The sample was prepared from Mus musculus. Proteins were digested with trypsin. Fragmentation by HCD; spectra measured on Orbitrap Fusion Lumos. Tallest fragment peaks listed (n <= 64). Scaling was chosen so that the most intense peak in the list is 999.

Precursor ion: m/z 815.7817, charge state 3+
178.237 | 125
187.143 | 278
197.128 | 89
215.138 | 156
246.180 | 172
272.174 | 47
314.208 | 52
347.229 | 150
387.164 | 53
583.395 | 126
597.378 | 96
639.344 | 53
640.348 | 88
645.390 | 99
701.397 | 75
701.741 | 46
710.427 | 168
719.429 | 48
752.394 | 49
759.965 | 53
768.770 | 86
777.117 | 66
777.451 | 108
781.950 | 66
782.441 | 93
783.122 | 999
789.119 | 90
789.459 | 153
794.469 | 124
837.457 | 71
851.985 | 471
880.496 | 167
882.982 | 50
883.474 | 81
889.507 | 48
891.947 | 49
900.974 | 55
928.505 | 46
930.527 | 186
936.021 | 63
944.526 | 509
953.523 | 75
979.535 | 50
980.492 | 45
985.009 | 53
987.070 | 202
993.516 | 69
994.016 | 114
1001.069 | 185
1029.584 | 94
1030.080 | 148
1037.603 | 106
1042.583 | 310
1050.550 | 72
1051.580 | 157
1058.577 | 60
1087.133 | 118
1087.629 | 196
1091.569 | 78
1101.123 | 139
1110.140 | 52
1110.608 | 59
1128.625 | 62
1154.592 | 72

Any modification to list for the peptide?
Yes, list phosphorylation on S14.

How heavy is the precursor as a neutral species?
It is 2444.323 Da, since (m/z − 1.00728) × 3 gives that value.

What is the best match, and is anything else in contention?
TIVIRPPFLRPEVS(+79.97)DGQITVK (prob. 99%)

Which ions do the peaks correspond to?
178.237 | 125 [?]
187.143 | 278 [a2+]
197.128 | 89 [b2-H2O+]
215.138 | 156 [b2+]
246.180 | 172 [y2+]
272.174 | 47 [?]
314.208 | 52 [b3+]
347.229 | 150 [y3+]
387.164 | 53 [?]
583.395 | 126 [b5+]
597.378 | 96 [b10++]
639.344 | 53 [?]
640.348 | 88 [?]
645.390 | 99 [y6+]
701.397 | 75 [?]
701.741 | 46 [?]
710.427 | 168 [b12++]
719.429 | 48 [?]
752.394 | 49 [y13-H2O++]
759.965 | 53 [b13++]
768.770 | 86 [?]
777.117 | 66 [?]
777.451 | 108 [?]
781.950 | 66 [?]
782.441 | 93 [?]
783.122 | 999 [p-H3PO4+++]
789.119 | 90 [?]
789.459 | 153 [?]
794.469 | 124 [b14-H3PO4++]
837.457 | 71 [?]
851.985 | 471 [b15-H3PO4++]
880.496 | 167 [b16-H3PO4++]
882.982 | 50 [y16-H3PO4++]
883.474 | 81 [?]
889.507 | 48 [?]
891.947 | 49 [?]
900.974 | 55 [b15++]
928.505 | 46 [y9-H3PO4+]
930.527 | 186 [?]
936.021 | 63 [?]
944.526 | 509 [b17-H3PO4++]
953.523 | 75 [?]
979.535 | 50 [?]
980.492 | 45 [?]
985.009 | 53 [b17-NH3++]
987.070 | 202 [?]
993.516 | 69 [b17++]
994.016 | 114 [b17++ isotope]
1001.069 | 185 [b18-H3PO4++]
1029.584 | 94 [?]
1030.080 | 148 [?]
1037.603 | 106 [?]
1042.583 | 310 [?]
1050.550 | 72 [?]
1051.580 | 157 [b19-H3PO4++]
1058.577 | 60 [?]
1087.133 | 118 [?]
1087.629 | 196 [?]
1091.569 | 78 [b19-H2O++]
1101.123 | 139 [b20-H3PO4++]
1110.140 | 52 [?]
1110.608 | 59 [?]
1128.625 | 62 [?]
1154.592 | 72 [y11-H3PO4+]

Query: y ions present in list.
y2, y3 and y6.